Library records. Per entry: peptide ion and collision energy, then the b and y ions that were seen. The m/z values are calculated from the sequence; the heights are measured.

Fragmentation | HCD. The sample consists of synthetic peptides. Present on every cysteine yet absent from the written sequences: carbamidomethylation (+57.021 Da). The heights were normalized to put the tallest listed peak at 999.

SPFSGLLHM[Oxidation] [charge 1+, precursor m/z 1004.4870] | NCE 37
ion at 166.053, 250 = y1
ion at 185.092, 236 = b2
ion at 303.112, 999 = y2
ion at 332.160, 472 = b3
ion at 416.196, 166 = y3
ion at 419.193, 139 = b4
ion at 476.214, 472 = b5
ion at 589.298, 666 = b6
ion at 702.382, 264 = b7
ion at 839.441, 139 = b8

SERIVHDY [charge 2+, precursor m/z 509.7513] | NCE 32
ion at 182.081, 130 = y1
ion at 217.082, 40 = b2
ion at 297.108, 230 = y2
ion at 361.701, 579 = b6++
ion at 373.183, 150 = b3
ion at 401.714, 30 = y6++
ion at 419.214, 999 = b7++
ion at 434.167, 200 = y3
ion at 486.267, 150 = b4
ion at 533.235, 20 = y4
ion at 585.336, 799 = b5
ion at 646.320, 10 = y5
ion at 722.394, 250 = b6
ion at 802.421, 10 = y6
ion at 837.421, 40 = b7

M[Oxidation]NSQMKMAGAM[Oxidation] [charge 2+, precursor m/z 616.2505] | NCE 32
ion at 166.053, 999 = y1
ion at 237.090, 230 = y2
ion at 262.086, 330 = b2
ion at 294.112, 120 = y3
ion at 349.118, 90 = b3
ion at 365.149, 110 = y4
ion at 477.176, 90 = b4
ion at 496.189, 70 = y5
ion at 608.217, 50 = b5
ion at 624.284, 160 = y6
ion at 755.325, 180 = y7
ion at 883.383, 110 = y8
ion at 938.389, 130 = b8
ion at 970.415, 180 = y9
ion at 1084.458, 60 = y10

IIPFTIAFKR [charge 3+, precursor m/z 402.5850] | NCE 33
ion at 175.119, 390 = y1
ion at 225.645, 40 = y3++
ion at 227.175, 160 = b2
ion at 261.163, 30 = y4++
ion at 303.214, 100 = y2
ion at 317.705, 60 = y5++
ion at 368.229, 80 = y6++
ion at 441.763, 140 = y7++
ion at 450.282, 230 = y3
ion at 490.290, 150 = y8++
ion at 521.319, 619 = y4
ion at 634.404, 420 = y5
ion at 735.451, 999 = y6
ion at 882.520, 490 = y7

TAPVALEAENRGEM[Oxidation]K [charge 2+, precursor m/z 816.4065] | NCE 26
ion at 147.113, 10 = y1
ion at 173.092, 20 = b2
ion at 270.145, 30 = b3
ion at 294.148, 60 = y2
ion at 369.213, 30 = b4
ion at 440.250, 50 = b5
ion at 480.212, 20 = y4
ion at 553.334, 40 = b6
ion at 632.304, 60 = y11++
ion at 636.313, 10 = y5
ion at 682.377, 30 = b7
ion at 730.364, 999 = y13++
ion at 743.354, 10 = b14++
ion at 750.356, 50 = y6
ion at 753.414, 20 = b8
ion at 765.883, 30 = y14++
ion at 879.399, 50 = y7
ion at 882.457, 10 = b9
ion at 950.436, 100 = y8
ion at 1079.479, 110 = y9
ion at 1152.601, 20 = b11
ion at 1192.563, 90 = y10
ion at 1263.600, 80 = y11
ion at 1338.665, 50 = b13
ion at 1362.668, 20 = y12
ion at 1459.721, 30 = y13
ion at 1485.700, 10 = b14

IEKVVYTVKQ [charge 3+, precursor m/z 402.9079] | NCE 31
ion at 138.089, 30 = y2++
ion at 147.076, 410 = y1
ion at 238.147, 30 = y4++
ion at 243.134, 120 = b2
ion at 275.171, 999 = y2
ion at 285.186, 40 = b5++
ion at 371.229, 120 = b3
ion at 374.240, 330 = y3
ion at 470.297, 280 = b4
ion at 475.287, 519 = y4
ion at 482.795, 90 = y8++
ion at 569.366, 120 = b5
ion at 638.351, 330 = y5
ion at 737.419, 140 = y6
ion at 836.488, 130 = y7

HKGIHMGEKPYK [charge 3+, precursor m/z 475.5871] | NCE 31
ion at 147.113, 460 = y1
ion at 266.161, 171 = b2
ion at 287.166, 999 = b5++
ion at 310.176, 92 = y2
ion at 352.687, 473 = b6++
ion at 407.229, 526 = y3
ion at 426.718, 131 = y7++
ion at 436.267, 250 = b4
ion at 445.719, 118 = b8++
ion at 495.247, 263 = y8++
ion at 509.766, 197 = b9++
ion at 535.324, 105 = y4
ion at 551.789, 66 = y9++
ion at 558.293, 158 = b10++
ion at 573.326, 250 = b5
ion at 580.300, 408 = y10++
ion at 639.824, 342 = b11++
ion at 644.348, 460 = y11++
ion at 664.366, 79 = y5
ion at 704.366, 92 = b6
ion at 721.388, 631 = y6
ion at 852.428, 526 = y7
ion at 890.430, 53 = b8

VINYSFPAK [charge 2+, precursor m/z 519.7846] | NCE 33
ion at 147.113, 190 = y1
ion at 213.160, 240 = b2
ion at 218.150, 60 = y2
ion at 315.203, 999 = y3
ion at 327.203, 70 = b3
ion at 462.271, 220 = y4
ion at 549.303, 210 = y5
ion at 712.366, 230 = y6
ion at 826.409, 819 = y7
ion at 939.493, 120 = y8